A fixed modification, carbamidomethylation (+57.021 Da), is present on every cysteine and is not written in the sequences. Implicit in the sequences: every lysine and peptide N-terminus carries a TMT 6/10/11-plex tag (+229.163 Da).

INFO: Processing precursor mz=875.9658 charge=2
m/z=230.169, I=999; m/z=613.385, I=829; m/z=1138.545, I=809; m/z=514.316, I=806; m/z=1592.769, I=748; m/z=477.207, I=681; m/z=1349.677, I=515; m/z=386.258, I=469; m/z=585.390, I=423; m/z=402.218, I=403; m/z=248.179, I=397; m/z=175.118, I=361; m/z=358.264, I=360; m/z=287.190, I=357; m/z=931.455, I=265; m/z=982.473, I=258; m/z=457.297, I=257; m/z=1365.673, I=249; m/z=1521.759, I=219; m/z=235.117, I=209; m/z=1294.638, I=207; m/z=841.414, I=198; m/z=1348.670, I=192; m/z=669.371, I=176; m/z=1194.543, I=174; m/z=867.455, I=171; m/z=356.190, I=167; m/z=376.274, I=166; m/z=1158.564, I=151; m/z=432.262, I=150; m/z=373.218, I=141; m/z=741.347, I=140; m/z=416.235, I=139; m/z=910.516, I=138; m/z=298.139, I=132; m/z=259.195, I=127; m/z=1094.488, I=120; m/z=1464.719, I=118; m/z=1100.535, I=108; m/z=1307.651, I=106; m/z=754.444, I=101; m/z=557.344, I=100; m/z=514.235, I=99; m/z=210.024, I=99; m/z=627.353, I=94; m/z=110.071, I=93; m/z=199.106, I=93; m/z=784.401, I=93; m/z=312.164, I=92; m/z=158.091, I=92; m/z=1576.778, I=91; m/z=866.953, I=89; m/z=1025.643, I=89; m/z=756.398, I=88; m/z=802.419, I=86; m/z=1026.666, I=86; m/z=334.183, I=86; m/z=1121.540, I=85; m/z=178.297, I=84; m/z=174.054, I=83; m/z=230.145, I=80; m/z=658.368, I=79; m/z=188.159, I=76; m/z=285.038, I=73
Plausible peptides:
1) GVAGVPAEFSIW[+31.9898]TR - 85%
2) something unlisted - 15%
Formula: C77[13C]4H124N19[15N]O23; Error: -4.7 ppm; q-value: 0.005; Order not shown by the fragments: P6-E8, F9-T13
Identified fragments: 158.091: y1-NH3, 175.118: y1, 230.169: whole tag, 259.195: a1, 287.190: b1, 298.139: internal PAE, 358.264: a2, 386.258: b2, 457.297: b3, 477.207: y3-NH3, 514.316: b4, 585.390: a5, 613.385: b5, 841.414: y6, 866.953: precursor-H2O²⁺, 867.455: precursor-NH3²⁺, 910.516: b8, 1138.545: y9, 1294.638: y11, 1365.673: y12

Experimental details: Species listed for the study: Homo sapiens and Mus musculus. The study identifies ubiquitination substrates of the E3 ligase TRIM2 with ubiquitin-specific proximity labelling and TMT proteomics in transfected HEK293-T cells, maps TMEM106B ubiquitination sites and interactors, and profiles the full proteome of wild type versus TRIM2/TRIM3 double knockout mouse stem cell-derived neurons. Cleaved with trypsin. Method used for fragmentation: HCD.